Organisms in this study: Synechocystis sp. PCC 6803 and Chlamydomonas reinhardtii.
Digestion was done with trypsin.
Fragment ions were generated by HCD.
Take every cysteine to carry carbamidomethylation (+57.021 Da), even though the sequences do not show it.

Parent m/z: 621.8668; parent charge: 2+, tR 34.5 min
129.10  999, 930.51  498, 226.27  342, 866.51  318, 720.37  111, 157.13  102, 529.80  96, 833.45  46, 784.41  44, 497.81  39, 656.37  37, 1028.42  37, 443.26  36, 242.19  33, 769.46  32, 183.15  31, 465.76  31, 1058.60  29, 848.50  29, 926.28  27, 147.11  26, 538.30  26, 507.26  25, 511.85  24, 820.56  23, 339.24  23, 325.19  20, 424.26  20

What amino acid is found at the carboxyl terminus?
Lysine, written K.

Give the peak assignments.
y1+ +K = 147.11 | y4+ +NM[Oxidation]V = 507.26 | y7+ +GGV = 720.37 | y8+ +L = 833.45 | y9+ +P = 930.51 | y9++ = 465.76 | y10+ +K = 1058.60 | y10++ = 529.80 | y1-H2O+ = 129.10 | y4-CH4SO+ = 443.26 | y7-CH4SO+ = 656.37 | y8-CH4SO+ = 769.46 | y9-CH4SO+ = 866.51 | y10-CH4SO++ = 497.81 | a2+ = 157.13 | PLGG internal = 325.19 | IKP internal = 339.24 | PLGGV internal = 424.26 | PLGGVN internal = 538.30

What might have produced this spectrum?
AIKPLGGVNM[Oxidation]VK - secure, 99%

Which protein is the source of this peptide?
formate C-acetyltransferase (pfl, Q1RS83, Chlamydomonas reinhardtii), residues 208 to 219; the same sequence is also encoded elsewhere (other genes: 1).

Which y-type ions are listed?
y1, y4, y7, y8, y9 and y10.

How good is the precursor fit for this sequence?
Against the calculated m/z of 621.8656, the error is +2.0 ppm.

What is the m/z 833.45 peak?
That's y8+ at m/z 833.45, in other words the last 8 residues (LGGVNMVK), charge 1+.